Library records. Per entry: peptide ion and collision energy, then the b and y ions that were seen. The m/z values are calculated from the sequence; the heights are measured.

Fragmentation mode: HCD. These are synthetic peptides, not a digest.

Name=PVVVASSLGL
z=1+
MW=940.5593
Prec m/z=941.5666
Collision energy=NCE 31
peak  mass  INTENSITY  Annotation
1  197.1284  0.44  b2
2  296.1969  1.00  b3
3  395.2653  0.47  b4
4  466.3024  0.40  b5
5  553.3344  0.19  b6
6  640.3665  0.07  b7
7  810.4720  0.07  b9
END

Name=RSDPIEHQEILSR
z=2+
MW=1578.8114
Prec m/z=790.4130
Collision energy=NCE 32
peak  mass  INTENSITY  Annotation
1  175.1190  0.09  y1
2  244.1404  0.03  b2
3  262.1510  0.03  y2
4  359.1674  1.00  b3
5  375.2350  0.02  y3
6  482.2358  0.03  b8^2+
7  488.3191  0.07  y4
8  546.7571  0.14  b9^2+
9  569.3042  0.02  b5
10  603.2991  0.07  b10^2+
11  611.3329  0.05  y10^2+
12  659.8411  0.05  b11^2+
13  698.3468  0.06  b6
14  745.4203  0.01  y6
15  835.4057  0.03  b7
16  882.4792  0.13  y7
17  963.4643  0.01  b8
18  1011.5218  0.03  y8
19  1092.5068  0.04  b9
20  1205.5909  0.02  b10
21  1221.6586  0.83  y10
22  1318.6750  0.02  b11
23  1336.6855  0.02  y11
24  1405.7070  0.01  b12
25  1423.7175  0.05  y12
END

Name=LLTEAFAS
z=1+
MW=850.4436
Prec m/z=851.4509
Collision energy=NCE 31
peak  mass  INTENSITY  Annotation
1  177.0870  0.28  y2
2  227.1754  1.00  b2
3  328.2231  0.54  b3
4  457.2657  0.22  b4
5  528.3028  0.69  b5
6  675.3712  0.18  b6
END